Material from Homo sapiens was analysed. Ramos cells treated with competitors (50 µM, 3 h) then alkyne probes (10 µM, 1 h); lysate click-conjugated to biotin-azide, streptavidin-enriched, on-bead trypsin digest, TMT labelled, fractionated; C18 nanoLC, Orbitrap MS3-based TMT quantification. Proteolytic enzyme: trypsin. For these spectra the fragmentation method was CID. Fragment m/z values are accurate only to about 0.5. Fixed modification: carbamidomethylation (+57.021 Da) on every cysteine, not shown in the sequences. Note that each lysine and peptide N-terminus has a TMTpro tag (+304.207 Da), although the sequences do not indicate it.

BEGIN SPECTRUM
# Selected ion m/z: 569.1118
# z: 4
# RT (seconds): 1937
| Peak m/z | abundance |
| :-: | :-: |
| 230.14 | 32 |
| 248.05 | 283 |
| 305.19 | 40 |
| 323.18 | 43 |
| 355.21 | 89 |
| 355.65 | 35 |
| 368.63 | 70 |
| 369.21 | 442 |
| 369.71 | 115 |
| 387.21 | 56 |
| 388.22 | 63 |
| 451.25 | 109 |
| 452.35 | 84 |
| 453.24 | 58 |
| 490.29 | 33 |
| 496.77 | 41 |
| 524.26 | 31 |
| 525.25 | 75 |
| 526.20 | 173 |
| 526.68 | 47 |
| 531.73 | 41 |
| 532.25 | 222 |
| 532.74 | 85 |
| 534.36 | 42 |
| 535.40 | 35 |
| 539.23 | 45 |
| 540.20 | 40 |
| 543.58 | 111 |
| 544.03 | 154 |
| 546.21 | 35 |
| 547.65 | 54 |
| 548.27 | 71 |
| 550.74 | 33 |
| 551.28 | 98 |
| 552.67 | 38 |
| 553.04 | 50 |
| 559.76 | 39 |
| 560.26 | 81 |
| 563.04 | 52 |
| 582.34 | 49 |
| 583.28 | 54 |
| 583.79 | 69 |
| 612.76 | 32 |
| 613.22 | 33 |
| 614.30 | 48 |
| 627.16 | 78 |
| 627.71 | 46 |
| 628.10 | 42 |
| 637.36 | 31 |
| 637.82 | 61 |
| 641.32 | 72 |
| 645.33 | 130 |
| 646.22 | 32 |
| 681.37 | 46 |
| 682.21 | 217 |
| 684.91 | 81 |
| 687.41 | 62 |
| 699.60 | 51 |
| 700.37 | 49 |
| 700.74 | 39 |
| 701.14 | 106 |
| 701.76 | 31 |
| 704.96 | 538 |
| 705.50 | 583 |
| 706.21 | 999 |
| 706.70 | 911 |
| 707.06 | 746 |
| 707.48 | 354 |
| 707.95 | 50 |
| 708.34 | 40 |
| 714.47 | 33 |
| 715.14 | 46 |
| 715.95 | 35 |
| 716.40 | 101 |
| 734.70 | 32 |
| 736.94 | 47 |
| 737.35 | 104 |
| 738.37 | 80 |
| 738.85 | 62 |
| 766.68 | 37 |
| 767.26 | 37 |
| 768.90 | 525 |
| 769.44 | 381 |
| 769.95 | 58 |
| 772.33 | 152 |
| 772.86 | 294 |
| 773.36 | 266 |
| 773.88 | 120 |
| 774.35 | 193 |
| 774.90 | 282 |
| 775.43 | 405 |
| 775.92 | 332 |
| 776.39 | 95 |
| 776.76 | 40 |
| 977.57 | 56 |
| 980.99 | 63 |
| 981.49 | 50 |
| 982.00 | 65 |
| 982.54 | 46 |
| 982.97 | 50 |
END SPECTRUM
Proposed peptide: KPASGPGAVVRPPK
Estimated confidence: fairly high
Alternatives: none found
Chemical formula: C85[13C]21H180N22[15N]6O25
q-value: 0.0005
Protein's organism: Homo sapiens
Observed mass: 2272.418 Da
Residues whose order the peaks leave open: P2-A3, S4-R11
Explained peaks: 369.21: b1²⁺, 451.25: y1, 544.03: b11³⁺, 645.33: y3, 646.22: y3 M+1, 684.91: y11²⁺, 737.35: b10²⁺ or b1, 768.90: y13²⁺